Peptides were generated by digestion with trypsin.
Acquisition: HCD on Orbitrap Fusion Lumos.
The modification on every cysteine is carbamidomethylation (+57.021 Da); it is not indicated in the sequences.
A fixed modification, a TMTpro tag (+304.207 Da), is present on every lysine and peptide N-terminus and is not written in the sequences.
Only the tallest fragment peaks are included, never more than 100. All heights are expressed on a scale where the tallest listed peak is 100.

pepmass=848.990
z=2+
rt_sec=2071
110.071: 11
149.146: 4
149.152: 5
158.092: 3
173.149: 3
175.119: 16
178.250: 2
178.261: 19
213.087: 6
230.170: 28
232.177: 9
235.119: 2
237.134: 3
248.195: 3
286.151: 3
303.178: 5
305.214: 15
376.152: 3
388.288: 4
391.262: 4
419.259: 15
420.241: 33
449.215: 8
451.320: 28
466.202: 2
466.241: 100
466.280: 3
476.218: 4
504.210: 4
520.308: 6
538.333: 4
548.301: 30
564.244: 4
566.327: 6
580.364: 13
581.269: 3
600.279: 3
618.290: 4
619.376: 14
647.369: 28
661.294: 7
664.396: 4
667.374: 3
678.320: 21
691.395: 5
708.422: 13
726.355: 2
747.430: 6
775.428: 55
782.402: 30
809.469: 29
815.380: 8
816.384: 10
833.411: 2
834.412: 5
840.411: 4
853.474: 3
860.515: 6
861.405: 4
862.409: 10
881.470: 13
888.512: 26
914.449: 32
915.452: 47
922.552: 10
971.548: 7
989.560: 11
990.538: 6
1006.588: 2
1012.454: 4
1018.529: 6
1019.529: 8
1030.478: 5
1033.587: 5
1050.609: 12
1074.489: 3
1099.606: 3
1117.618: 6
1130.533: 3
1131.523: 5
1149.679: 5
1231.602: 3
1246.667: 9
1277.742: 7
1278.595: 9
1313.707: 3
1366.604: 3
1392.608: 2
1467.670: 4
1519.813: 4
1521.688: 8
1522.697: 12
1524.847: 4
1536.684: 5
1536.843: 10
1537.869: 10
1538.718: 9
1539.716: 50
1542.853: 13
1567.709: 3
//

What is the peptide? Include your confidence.
  DQVQITQEK 99%

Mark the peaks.
775.43 is b4 | 420.24 is b1 | 548.30 is b2 | 809.47 is y4 | 647.37 is b3 | 451.32 is y1 | 888.51 is b5 | 305.21 is tag ion | 619.38 is a3 | 580.36 is y2 | 708.42 is y3 | 1050.61 is y6 | 989.56 is b6 | 922.55 is y5 | 1246.67 is b8 | 1277.74 is y8 | 971.55 is b6-18 | 747.43 is a4 | 1117.62 is b7 | 860.52 is a5 | 520.31 is a2 | 1033.59 is y6-17 | 691.40 is y3-17 | 1149.68 is y7 | 1099.61 is b7-18
Likely also present: NFTDVHPDYGAR (2+, m/z 848.42): 175.12 is y1 | 303.18 is y3 | 466.24 is y4 | 566.33 is b2 | 581.27 is y5 | 667.37 is b3 | 678.32 is y6 | 782.40 is b4 | 815.38 is y7 | 881.47 is b5 | 914.45 is y8 | 1018.53 is b6